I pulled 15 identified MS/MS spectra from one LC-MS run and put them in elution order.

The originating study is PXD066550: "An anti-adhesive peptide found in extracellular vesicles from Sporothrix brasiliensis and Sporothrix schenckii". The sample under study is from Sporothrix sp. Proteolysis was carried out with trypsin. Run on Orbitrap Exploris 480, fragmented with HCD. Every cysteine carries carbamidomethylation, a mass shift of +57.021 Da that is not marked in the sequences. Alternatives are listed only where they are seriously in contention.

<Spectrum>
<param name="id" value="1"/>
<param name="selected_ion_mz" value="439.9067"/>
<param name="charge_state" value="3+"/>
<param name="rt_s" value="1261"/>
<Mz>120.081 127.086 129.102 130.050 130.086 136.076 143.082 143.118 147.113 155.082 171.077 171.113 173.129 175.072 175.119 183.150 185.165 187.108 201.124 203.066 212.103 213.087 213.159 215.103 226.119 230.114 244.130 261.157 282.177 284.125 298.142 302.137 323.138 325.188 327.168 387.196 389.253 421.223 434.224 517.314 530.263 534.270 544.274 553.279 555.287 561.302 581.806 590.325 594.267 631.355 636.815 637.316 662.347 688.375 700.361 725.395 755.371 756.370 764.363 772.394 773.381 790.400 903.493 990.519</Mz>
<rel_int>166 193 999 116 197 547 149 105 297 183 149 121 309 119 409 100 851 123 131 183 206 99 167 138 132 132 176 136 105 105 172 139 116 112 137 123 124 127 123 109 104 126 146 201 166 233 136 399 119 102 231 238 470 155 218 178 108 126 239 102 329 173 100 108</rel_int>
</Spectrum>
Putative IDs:
1) IVDSLQTGDKNK (99%)
Neutral mass: 1316.698 Da
Assignments: 129.102 (y1-H2O), 185.165 (a2), 662.347 (y6), 773.381 (y7-NH3), 147.113 (y1), 561.302 (y5), 553.279 (y10++), 130.086 (y1-NH3), 244.130 (y2-NH3), 790.400 (y7), 213.159 (b2), 544.274 (y5-NH3), 302.137 (int VDS), 261.157 (y2), 389.253 (y3), 434.224 (p-NH3+++), 387.196 (y7-NH3++), 990.519 (y9), 284.125 (int VDS-H2O), 772.394 (y7-H2O), 903.493 (y8)

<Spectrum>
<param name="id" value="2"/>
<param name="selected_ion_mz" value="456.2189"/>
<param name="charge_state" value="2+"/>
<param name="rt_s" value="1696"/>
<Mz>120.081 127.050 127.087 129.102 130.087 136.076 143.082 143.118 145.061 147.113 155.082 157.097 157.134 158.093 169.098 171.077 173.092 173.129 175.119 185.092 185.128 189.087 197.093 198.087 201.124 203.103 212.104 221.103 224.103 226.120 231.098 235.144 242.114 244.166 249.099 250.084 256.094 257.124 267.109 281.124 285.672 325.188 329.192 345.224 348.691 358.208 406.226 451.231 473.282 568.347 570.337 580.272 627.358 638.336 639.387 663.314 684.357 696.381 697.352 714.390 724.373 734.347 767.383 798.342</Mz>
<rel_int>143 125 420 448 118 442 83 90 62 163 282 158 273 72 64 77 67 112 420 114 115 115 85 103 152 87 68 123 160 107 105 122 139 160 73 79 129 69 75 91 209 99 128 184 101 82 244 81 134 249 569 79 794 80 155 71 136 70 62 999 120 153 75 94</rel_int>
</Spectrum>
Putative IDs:
1) IAM(+15.99)EFER (90%)
Neutral mass: 910.423 Da
Assignments: 175.119 (y1), 157.134 (a2), 734.347 (y6-CH4SO), 120.081 (Imm-F), 185.128 (b2), 798.342 (y6), 451.231 (y3), 580.272 (y4), 158.093 (y1-NH3), 663.314 (y5-CH4SO)

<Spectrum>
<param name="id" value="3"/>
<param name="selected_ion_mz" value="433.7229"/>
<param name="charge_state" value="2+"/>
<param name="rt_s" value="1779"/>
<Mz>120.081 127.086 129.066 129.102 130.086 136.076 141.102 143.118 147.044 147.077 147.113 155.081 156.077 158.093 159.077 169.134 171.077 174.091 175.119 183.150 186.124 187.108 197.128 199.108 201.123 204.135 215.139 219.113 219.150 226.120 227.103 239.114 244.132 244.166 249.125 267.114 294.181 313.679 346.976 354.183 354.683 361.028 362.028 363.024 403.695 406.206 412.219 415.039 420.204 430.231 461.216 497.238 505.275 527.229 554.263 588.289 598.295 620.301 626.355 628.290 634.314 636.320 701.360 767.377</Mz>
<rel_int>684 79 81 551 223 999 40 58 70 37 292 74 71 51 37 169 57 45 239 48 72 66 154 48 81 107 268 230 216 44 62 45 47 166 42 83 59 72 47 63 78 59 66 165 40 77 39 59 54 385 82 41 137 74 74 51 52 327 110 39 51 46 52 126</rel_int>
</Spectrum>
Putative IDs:
1) VFDVSSGR (99%)
Neutral mass: 865.431 Da
Assignments: 120.081 (Imm-F), 620.301 (y6), 175.119 (y1), 219.150 (a2), 505.275 (y5), 767.377 (y7), 406.206 (y4), 158.093 (y1-NH3), 244.132 (y5-H2O++)

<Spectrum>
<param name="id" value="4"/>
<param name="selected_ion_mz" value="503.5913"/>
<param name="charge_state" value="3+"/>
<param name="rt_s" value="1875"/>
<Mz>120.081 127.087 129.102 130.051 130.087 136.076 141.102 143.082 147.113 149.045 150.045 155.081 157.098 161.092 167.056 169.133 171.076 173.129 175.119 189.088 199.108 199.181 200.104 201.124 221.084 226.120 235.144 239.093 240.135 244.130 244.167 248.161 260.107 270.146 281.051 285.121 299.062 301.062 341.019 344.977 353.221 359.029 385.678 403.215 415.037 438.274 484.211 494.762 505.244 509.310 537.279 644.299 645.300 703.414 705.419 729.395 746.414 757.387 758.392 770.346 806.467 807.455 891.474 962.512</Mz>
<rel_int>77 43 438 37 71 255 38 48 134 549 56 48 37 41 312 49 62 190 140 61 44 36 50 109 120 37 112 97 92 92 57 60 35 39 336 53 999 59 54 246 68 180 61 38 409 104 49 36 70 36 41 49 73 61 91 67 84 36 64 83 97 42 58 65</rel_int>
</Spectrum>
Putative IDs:
1) STVMQASVSSKPMR (90%)
Neutral mass: 1507.752 Da
Assignments: 175.119 (y1), 962.512 (y9), 171.076 (b2-H2O), 189.088 (b2), 891.474 (y8), 537.279 (y10-NH3++), 161.092 (a2), 270.146 (b3-H2O), 403.215 (y3)

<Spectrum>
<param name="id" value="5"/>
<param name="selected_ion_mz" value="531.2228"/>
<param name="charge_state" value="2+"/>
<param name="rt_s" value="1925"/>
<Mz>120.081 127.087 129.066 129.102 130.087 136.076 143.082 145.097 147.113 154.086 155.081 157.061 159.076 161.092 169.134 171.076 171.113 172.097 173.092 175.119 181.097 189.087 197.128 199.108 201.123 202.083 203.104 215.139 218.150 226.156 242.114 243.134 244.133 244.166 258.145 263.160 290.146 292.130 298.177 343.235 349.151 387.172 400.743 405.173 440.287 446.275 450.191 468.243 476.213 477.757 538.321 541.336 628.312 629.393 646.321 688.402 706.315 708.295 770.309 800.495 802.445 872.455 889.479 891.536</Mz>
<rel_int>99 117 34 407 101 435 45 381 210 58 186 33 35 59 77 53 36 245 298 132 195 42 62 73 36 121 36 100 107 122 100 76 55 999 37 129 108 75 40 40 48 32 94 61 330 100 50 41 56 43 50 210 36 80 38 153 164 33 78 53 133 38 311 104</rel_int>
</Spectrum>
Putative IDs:
1) YQFM(+15.99)ADDR (90%)
Neutral mass: 1060.431 Da
Assignments: 136.076 (Imm-Y), 706.315 (y6-CH4SO), 175.119 (y1), 290.146 (y2), 120.081 (Imm-F), 770.309 (y6), 292.130 (b2), 405.173 (y3), 476.213 (y4), 708.295 (b6-CH4SO)

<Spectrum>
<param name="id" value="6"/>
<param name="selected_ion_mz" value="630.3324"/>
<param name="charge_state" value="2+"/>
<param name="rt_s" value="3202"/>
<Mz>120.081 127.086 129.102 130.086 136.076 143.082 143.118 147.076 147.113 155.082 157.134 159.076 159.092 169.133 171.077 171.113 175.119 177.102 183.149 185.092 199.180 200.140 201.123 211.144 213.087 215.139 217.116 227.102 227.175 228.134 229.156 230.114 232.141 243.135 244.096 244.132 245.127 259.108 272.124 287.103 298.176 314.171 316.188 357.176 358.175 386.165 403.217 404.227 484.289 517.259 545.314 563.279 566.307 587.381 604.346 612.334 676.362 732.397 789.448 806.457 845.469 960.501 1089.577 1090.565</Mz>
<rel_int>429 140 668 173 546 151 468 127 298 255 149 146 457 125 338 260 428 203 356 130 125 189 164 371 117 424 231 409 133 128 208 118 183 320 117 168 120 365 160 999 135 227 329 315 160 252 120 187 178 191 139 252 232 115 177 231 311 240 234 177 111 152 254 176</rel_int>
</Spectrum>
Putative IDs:
1) AVEDLQTLAGSR (90%)
Neutral mass: 1258.650 Da
Assignments: 143.118 (a2), 175.119 (y1), 171.113 (b2), 732.397 (y7), 604.346 (y6), 960.501 (y9), 245.127 (y2-NH3), 845.469 (y8)

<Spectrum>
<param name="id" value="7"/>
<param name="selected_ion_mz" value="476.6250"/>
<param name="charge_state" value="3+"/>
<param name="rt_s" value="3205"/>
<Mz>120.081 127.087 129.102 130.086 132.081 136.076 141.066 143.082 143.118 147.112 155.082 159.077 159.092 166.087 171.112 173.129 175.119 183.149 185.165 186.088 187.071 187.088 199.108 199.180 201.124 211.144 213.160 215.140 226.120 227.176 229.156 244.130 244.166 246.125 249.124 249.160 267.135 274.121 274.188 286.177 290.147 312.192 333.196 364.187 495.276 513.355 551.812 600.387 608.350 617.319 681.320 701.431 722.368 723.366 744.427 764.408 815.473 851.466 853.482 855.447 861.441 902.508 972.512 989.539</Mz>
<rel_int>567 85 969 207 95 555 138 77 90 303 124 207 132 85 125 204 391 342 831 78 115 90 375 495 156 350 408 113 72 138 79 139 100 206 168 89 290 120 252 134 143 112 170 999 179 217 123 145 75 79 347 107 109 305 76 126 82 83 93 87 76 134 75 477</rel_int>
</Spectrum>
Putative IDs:
1) LVLISSNTSPLRK (99%)
Neutral mass: 1426.853 Da
Assignments: 129.102 (y1-H2O), 185.165 (a2), 989.539 (y9), 213.160 (b2), 147.112 (y1), 513.355 (y4), 130.086 (y1-NH3), 495.276 (y9++), 600.387 (y5), 902.508 (y8), 551.812 (y10++), 701.431 (y6), 815.473 (y7), 608.350 (y11++), 972.512 (y9-NH3)

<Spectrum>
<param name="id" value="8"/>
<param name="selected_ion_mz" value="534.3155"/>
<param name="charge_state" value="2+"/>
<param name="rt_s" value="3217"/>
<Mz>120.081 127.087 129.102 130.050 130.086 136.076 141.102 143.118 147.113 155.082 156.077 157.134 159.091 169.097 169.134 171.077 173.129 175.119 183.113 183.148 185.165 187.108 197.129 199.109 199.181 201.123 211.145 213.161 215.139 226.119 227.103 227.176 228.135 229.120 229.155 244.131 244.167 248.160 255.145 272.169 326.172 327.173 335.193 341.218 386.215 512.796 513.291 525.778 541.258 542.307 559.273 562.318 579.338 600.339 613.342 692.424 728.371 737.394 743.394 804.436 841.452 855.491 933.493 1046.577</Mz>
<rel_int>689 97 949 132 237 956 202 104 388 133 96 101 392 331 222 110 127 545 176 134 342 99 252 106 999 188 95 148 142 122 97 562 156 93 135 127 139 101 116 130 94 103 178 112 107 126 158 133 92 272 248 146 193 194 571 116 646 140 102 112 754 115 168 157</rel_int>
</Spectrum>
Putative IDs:
1) LLLDAGVNPR (99%)
Neutral mass: 1066.616 Da
Assignments: 199.181 (a2), 841.452 (y8), 728.371 (y7), 613.342 (y6), 227.176 (b2), 175.119 (y1), 542.307 (y5), 228.135 (int AGV), 272.169 (y2), 255.145 (y2-NH3), 386.215 (y3)

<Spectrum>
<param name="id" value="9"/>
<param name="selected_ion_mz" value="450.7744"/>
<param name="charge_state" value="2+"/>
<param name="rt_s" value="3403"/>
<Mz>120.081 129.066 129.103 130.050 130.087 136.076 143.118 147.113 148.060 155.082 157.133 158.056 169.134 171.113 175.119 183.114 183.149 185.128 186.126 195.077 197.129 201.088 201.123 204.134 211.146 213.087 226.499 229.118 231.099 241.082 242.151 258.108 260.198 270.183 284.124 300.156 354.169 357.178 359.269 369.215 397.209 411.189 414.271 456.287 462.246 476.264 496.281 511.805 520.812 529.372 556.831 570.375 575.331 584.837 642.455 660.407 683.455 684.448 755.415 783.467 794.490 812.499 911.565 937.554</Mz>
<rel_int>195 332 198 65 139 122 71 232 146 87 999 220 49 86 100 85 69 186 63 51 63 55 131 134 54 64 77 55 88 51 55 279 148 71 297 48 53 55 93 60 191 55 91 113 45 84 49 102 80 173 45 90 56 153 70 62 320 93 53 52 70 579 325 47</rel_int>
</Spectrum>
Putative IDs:
1) EELGIVLK (90%)
Neutral mass: 899.534 Da
Assignments: 147.113 (y1), 129.103 (y1-H2O), 529.372 (y5), 260.198 (y2), 130.087 (y1-NH3), 359.269 (y3), 231.099 (a2), 642.455 (y6), 411.189 (b4-H2O), 354.169 (b3-H2O), 241.082 (b2-H2O)
Probably co-isolated: ALGAEVELRPLGK, charge 3, m/z 451.60; its peaks: 185.128 (b2), 204.134 (y2), 242.151 (b3), 414.271 (y4), 570.375 (y5), 683.455 (y6), 812.499 (y7), 911.565 (y8)

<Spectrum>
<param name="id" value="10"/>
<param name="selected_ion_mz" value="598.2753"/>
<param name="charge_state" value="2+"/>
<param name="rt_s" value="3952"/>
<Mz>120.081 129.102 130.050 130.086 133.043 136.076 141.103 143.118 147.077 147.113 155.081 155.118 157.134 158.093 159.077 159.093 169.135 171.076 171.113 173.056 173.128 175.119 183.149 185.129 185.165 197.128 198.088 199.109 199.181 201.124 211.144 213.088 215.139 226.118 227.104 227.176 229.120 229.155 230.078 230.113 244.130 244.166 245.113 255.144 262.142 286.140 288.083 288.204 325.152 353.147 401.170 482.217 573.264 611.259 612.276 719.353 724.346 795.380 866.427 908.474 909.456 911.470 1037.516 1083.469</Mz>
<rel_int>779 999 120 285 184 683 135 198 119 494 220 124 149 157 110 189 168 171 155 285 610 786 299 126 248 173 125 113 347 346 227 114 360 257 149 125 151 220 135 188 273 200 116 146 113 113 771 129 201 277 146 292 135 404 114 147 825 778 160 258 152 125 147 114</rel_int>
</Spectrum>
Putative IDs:
1) DGDLALEFCR (99%)
Neutral mass: 1194.536 Da
Assignments: 724.346 (y5), 175.119 (y1), 120.081 (Imm-F), 795.380 (y6), 288.083 (b3), 611.259 (y4), 482.217 (y3), 173.056 (b2), 908.474 (y7), 133.043 (Imm-C(cam)), 158.093 (y1-NH3), 401.170 (b4), 286.140 (int GDL)

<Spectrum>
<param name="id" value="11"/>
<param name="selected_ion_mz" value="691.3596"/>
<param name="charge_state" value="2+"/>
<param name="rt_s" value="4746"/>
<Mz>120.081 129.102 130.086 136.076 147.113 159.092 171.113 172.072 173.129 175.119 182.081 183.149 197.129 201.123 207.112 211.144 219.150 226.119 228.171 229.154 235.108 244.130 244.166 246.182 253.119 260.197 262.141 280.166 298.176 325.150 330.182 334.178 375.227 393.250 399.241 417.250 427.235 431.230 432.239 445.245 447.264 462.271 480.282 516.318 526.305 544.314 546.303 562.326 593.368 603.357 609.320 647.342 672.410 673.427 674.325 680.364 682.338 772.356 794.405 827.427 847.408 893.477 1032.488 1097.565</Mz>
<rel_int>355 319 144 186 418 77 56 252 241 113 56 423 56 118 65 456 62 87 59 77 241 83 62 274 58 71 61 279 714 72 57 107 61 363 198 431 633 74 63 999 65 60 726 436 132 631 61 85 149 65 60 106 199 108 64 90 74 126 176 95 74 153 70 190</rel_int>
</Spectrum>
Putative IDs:
1) GNIGFVFTNGDLK (99%)
Neutral mass: 1380.705 Da
Assignments: 147.113 (y1), 120.081 (Imm-F), 129.102 (y1-H2O), 172.072 (b2), 1097.565 (y10), 794.405 (y7), 893.477 (y8), 130.086 (y1-NH3), 647.342 (y6), 325.150 (b4-NH3), 260.197 (y2), 432.239 (y4), 375.227 (y3)

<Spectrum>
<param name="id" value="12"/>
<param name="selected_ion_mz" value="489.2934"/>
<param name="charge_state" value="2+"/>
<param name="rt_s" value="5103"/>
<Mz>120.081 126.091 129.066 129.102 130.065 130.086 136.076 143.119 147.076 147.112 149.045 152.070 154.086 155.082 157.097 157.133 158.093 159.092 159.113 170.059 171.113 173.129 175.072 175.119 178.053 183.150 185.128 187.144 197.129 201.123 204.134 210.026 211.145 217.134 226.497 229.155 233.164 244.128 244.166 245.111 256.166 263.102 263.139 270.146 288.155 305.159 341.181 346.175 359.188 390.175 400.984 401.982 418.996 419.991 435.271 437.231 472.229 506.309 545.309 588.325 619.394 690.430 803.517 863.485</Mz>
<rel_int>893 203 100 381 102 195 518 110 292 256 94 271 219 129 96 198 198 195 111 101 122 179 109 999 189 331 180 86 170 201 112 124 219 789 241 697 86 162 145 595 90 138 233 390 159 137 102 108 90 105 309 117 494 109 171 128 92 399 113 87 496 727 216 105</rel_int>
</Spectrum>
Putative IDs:
1) SSLALALFR (99%)
Neutral mass: 976.572 Da
Assignments: 175.119 (y1), 120.081 (Imm-F), 690.430 (y6), 619.394 (y5), 506.309 (y4), 270.146 (b3-H2O), 147.076 (a2), 803.517 (y7), 158.093 (y1-NH3), 435.271 (y3), 288.155 (b3), 305.159 (y2-NH3), 175.072 (b2), 341.181 (b4-H2O), 256.166 (int ALA)

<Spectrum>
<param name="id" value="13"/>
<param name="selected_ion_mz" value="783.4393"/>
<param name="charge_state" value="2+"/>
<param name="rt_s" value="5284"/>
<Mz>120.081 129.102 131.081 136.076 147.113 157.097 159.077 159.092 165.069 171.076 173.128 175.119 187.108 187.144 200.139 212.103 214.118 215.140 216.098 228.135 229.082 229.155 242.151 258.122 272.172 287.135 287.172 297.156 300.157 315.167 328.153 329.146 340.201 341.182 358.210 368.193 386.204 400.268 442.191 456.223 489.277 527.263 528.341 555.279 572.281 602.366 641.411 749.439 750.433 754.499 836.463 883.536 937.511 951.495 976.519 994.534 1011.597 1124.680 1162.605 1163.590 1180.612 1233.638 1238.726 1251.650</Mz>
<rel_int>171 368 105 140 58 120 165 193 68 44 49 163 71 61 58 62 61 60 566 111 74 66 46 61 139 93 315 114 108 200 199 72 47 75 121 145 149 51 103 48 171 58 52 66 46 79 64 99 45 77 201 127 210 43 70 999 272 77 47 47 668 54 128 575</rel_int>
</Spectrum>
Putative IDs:
1) (+42.01)-ADVNIQELLQKPR (99%)
Neutral mass: 1564.864 Da
Assignments: 1011.597 (y8), 328.153 (b3), 175.119 (y1), 272.172 (y2), 1238.726 (y10), 883.536 (y7), 300.157 (a3), 442.191 (b4), 1124.680 (y9), 754.499 (y6), 229.082 (b2), 555.279 (b5), 641.411 (y5), 400.268 (y3)

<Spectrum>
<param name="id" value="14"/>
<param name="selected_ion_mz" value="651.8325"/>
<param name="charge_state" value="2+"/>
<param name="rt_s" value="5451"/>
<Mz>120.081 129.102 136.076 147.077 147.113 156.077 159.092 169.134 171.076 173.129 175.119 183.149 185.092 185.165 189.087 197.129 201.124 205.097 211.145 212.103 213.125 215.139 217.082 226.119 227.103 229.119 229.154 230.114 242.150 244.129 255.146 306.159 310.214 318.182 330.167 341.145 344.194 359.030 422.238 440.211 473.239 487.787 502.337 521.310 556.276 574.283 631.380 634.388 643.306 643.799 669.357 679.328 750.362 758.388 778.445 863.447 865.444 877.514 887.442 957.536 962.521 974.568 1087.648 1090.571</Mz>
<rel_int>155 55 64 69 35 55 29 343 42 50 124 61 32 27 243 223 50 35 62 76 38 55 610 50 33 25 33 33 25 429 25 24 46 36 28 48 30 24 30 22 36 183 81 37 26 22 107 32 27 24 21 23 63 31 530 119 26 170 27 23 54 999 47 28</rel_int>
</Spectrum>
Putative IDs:
1) DPQVLALMEMR (90%)
Neutral mass: 1301.650 Da
Assignments: 175.119 (y1), 863.447 (y7), 750.362 (y6), 962.521 (y8), 341.145 (b3), 185.092 (a2), 1090.571 (y9), 306.159 (y2), 679.328 (y5), 440.211 (b4)

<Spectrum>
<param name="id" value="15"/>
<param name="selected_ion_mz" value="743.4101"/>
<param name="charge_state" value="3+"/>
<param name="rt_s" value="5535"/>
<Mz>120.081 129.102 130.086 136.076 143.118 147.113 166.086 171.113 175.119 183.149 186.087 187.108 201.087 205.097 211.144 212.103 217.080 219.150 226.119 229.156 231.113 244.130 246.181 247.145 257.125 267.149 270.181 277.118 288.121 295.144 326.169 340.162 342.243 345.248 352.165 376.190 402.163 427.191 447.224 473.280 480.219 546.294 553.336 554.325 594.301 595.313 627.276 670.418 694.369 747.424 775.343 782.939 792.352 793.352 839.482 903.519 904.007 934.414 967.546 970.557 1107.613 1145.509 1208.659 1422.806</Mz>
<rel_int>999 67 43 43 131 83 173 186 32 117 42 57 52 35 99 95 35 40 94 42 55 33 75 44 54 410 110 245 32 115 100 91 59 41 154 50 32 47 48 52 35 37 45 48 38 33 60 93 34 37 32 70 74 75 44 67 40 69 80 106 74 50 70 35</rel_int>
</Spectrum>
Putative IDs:
1) FFGAGALAATLTHGAATPIDVVK (99%)
Neutral mass: 2227.208 Da
Assignments: 120.081 (Imm-F), 267.149 (a2), 352.165 (b3), 183.149 (int PI-CO), 295.144 (b2), 970.557 (y10), 326.169 (int PID), 211.144 (int PI), 226.119 (int AAT-H2O), 670.418 (y6), 147.113 (y1), 967.546 (y21++), 246.181 (y2), 1107.613 (y11), 782.939 (y16++), 1208.659 (y12), 129.102 (y1-H2O), 903.519 (y19++), 257.125 (int GAGA), 839.482 (y17++), 130.086 (y1-NH3), 186.087 (int GAG), 229.156 (y2-NH3), 345.248 (y3), 747.424 (y15++), 205.097 (int FG), 1422.806 (y14), 480.219 (b5), 244.130 (int AAT)